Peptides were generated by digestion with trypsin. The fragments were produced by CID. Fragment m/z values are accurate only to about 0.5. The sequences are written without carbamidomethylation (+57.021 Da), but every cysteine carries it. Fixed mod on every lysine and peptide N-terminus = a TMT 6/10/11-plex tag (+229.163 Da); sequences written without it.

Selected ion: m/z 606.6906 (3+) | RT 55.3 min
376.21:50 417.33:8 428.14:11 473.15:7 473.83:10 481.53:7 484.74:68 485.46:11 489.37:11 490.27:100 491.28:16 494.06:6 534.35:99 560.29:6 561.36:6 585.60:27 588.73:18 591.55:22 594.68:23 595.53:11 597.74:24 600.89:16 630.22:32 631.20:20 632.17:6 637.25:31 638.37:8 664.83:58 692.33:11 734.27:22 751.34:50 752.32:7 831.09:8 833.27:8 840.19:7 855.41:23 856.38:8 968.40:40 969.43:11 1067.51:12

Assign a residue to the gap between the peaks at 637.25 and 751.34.
The match is asparagine (N): gap 114.09, residue mass 114.04.

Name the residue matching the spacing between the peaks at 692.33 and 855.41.
The difference is 163.08, which corresponds to tyrosine (Y), residue mass 163.06.

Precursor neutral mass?
1817.050 Da, calculated as (m/z − 1.00728) × 3.

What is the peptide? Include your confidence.
TTFLYLVNFNK
Certainty: 0.99

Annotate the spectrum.
- 376.21: y1
- 428.14: b5^2+
- 484.74: b6^2+
- 490.27: y2
- 491.28: y2 isotope
- 534.35: b7^2+
- 561.36: b3-18
- 591.55: b8^2+
- 600.89: precursor-18^3+
- 637.25: y3
- 638.37: y3 isotope
- 664.83: b9^2+
- 692.33: b4
- 734.27: y4-17
- 751.34: y4
- 752.32: y4 isotope
- 855.41: b5
- 856.38: b5 isotope
- 968.40: b6
- 969.43: b6 isotope
- 1067.51: b7

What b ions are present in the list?
b4, b5, b6, b7, b8 and b9.